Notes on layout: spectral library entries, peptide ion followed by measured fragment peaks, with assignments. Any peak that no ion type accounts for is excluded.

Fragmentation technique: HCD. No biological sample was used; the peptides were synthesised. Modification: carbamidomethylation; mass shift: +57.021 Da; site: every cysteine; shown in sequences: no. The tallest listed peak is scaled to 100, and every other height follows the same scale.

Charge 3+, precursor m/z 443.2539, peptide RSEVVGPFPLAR
120.08  12 <F immonium>, 127.09  11 <internal GP-CO>, 155.08  14 <internal GP>, 158.09  4 <y1-NH3>, 175.12  23 <y1>, 183.15  12 <internal PL-CO>,
185.13  4 <internal LA>, 211.14  9 <internal PL>, 217.13  19 <internal PF-CO>, 228.65  10 <y4^2+>, 229.13  6 <y2-NH3>, 245.13  5 <internal PF>,
246.16  7 <y2>, 282.18  5 <internal PLA>, 342.21  3 <y3-NH3>, 345.19  8 <a3>, 356.16  5 <b3-NH3>, 359.24  13 <y3>,
373.18  44 <b3>, 438.28  3 <y4-H2O>, 439.27  13 <y4-NH3>, 454.24  3 <b4-H2O>, 455.22  4 <b4-NH3>, 456.29  100 <y4>,
472.25  50 <b4>, 543.33  20 <a5>, 571.32  10 <b5>, 600.35  13 <a6>, 603.36  16 <y5>, 628.34  61 <b6>,
700.41  8 <y6>, 757.44  11 <y7>
Confidence: 0.99

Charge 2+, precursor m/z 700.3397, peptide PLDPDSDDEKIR
102.05  4 <E immonium>, 112.09  5 <R-NH3 immonium>, 175.12  40 <y1>, 183.15  70 <a2>, 185.09  10 <internal DP-CO>, 211.14  23 <b2>,
213.09  11 <internal DP>, 240.13  5 <internal EK-H2O>, 258.14  4 <internal EK>, 288.20  5 <y2>, 326.17  49 <b3>, 328.11  7 <internal DPD>,
416.30  11 <y3>, 537.76  24 <y9^2+>, 545.34  25 <y4>, 595.27  4 <y10^2+>, 660.37  28 <y5>, 775.39  11 <y6>,
862.42  49 <y7>, 959.43  4 <y8-H2O>, 977.45  21 <y8>, 1056.50  8 <y9-H2O>, 1057.48  8 <y9-NH3>, 1074.51  100 <y9>,
1189.52  21 <y10>, 1302.60  7 <y11>
Confidence: 0.99

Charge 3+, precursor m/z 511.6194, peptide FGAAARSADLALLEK
120.08  34 <F immonium>, 147.11  3 <y1>, 177.10  6 <a2>, 205.10  25 <b2>, 229.12  5 <internal DL>, 276.13  10 <b3>,
424.21  3 <b9^2+>, 443.59  3 <y13^3+>, 505.62  4 <precursor-H2O^3+>, 505.95  5 <precursor-H2O^3+ 13C>, 558.33  4 <y10^2+>, 573.36  4 <y5>,
593.84  20 <y11^2+>, 664.88  67 <y13^2+>, 686.44  3 <y6>, 693.39  100 <y14^2+>, 801.47  4 <y7>
Confidence: 0.99

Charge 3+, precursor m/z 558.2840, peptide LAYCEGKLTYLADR
136.08  26 <Y immonium>, 157.13  32 <a2>, 175.12  8 <y1>, 181.10  4 <y3^2+>, 185.13  30 <b2>, 207.11  2 <internal AY-CO>,
235.11  1 <internal AY>, 237.64  2 <y4^2+>, 290.08  2 <internal CE>, 290.15  3 <y2>, 296.11  2 <internal YC-CO>, 315.17  2 <internal EGK>,
319.17  3 <y5^2+>, 324.10  6 <internal YC>, 347.10  1 <internal CEG>, 348.19  4 <b3>, 361.18  19 <y3>, 369.69  1 <y6^2+>,
395.14  1 <internal AYC>, 442.56  1 <y11^3+>, 453.14  2 <internal YCE>, 468.24  1 <b8^2+>, 474.27  20 <y4>, 475.20  1 <internal CEGK>,
490.28  1 <y8^2+>, 496.91  27 <y12^3+>, 508.23  2 <b4>, 509.75  2 <b9-H2O^2+>, 518.80  8 <y9^2+>, 552.28  3 <precursor-H2O^3+>,
552.61  3 <precursor-NH3^3+>, 574.31  7 <y10-H2O^2+>, 583.32  14 <y10^2+>, 591.29  2 <b10-H2O^2+>, 600.29  1 <b10^2+>, 637.33  19 <y5>,
654.33  3 <y11-H2O^2+>, 654.82  4 <y11-NH3^2+>, 663.33  47 <y11^2+>, 735.86  4 <y12-H2O^2+>, 738.38  13 <y6>, 744.86  100 <y12^2+>,
771.38  2 <y13-H2O^2+>, 780.38  52 <y13^2+>, 822.39  3 <b7>, 851.46  8 <y7>, 935.47  2 <b8>, 1165.62  2 <y10>,
1199.58  1 <b10>
Confidence: 0.99

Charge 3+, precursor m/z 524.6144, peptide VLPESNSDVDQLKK
129.10  3 <y1-H2O>, 147.11  2 <y1>, 185.17  44 <a2>, 199.11  3 <internal PE-CO>, 213.16  21 <b2>, 227.10  6 <internal PE>,
275.21  2 <y2>, 314.14  1 <internal PES>, 365.73  4 <y6^2+>, 453.90  100 <y12^3+>, 491.59  3 <y13^3+>, 516.35  2 <y4>,
567.30  6 <y10^2+>, 622.81  1 <y11-H2O^2+>, 630.24  4 <internal PESNSD>, 631.38  3 <y5>, 631.82  4 <y11^2+>, 671.34  4 <y12-H2O^2+>,
671.84  5 <y12-NH3^2+>, 680.34  94 <y12^2+>, 730.45  2 <y6>, 736.89  1 <y13^2+>, 1133.58  3 <y10>
Confidence: 0.99

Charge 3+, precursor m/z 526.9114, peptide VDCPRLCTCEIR
133.04  19 <C(cam) immonium>, 158.09  2 <y1-NH3>, 175.12  11 <y1>, 187.11  17 <a2>, 215.10  16 <b2>, 248.07  1 <internal DC-CO>,
254.16  1 <internal PR>, 271.18  2 <y2-NH3>, 276.06  4 <internal DC>, 288.20  27 <y2>, 347.14  2 <a3>, 375.13  4 <b3>,
414.19  1 <internal CPR>, 417.25  3 <y3>, 455.55  2 <y10^3+>, 545.76  1 <y8-NH3^2+>, 554.27  3 <y8^2+>, 577.28  6 <y4>,
593.80  1 <y9-H2O^2+>, 594.29  7 <y9-NH3^2+>, 602.80  69 <y9^2+>, 673.81  3 <y10-H2O^2+>, 674.31  6 <y10-NH3^2+>, 678.33  5 <y5>,
682.82  100 <y10^2+>, 731.32  5 <y11-H2O^2+>, 731.82  6 <y11-NH3^2+>, 740.33  97 <y11^2+>, 838.35  3 <y6>, 951.44  3 <y7>,
1187.57  1 <y9-NH3>
Confidence: 0.99